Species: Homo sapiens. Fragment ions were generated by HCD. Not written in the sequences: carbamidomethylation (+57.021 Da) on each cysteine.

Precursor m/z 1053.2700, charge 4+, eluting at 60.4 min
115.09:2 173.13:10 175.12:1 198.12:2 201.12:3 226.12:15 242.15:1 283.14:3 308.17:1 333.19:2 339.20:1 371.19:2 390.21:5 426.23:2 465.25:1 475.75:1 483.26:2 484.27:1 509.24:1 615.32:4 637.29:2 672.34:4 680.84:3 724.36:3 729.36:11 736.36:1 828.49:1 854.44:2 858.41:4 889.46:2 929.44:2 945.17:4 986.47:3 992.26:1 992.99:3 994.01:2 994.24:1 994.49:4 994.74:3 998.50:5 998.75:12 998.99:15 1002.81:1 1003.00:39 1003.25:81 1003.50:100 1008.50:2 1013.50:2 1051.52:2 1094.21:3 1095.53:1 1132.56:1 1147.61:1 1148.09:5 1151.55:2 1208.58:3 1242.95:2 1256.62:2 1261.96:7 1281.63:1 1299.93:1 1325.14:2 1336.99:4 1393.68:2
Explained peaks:
ion	m/z
y_38++++ 2nd isotope	1003.50
y_38++++ isotope	1003.25
y_38++++	1003.00
y_8	729.36
a_2	173.13
y_36+++	1261.96
y_4	390.21
y_38+++	1336.99
y_9	858.41
y_7	672.34
y_6	615.32
y_19++	992.99
b_2	201.12
internal PQG	283.14
y_10	986.47
y_35+++	1242.95
y_25++	1325.14
y_22++	1151.55
y_3	333.19
y_13++	637.29
y_26+++	929.44
b_4	426.23
y_26++	1393.68
b_5	483.26
y_24++	1281.63
internal LPQ	339.20
b_5-H2O	465.25
y_1	175.12
internal PQGPE	509.24
y_6++	308.17
Candidates, best first:
1. SLPQGPEQVLTSSVHSFLSTELRIEEAGTEQEGGPQGGTR selected as M+1, fair, 65%
2. SLPQGPEQ[Deamidated]VLTSSVHSFLSTELRIEEAGTEQEGGPQGGTR, speculative, 25%
The 1 Da shift has two readings: isotope or deamidation.
Protein: KN motif and ankyrin repeat domain-containing protein 4 (KANK4, Q5T7N3)
Protein positions: 478-517
Taxon: Homo sapiens
Precursor neutral mass: 4209.051 Da (M+1 peak)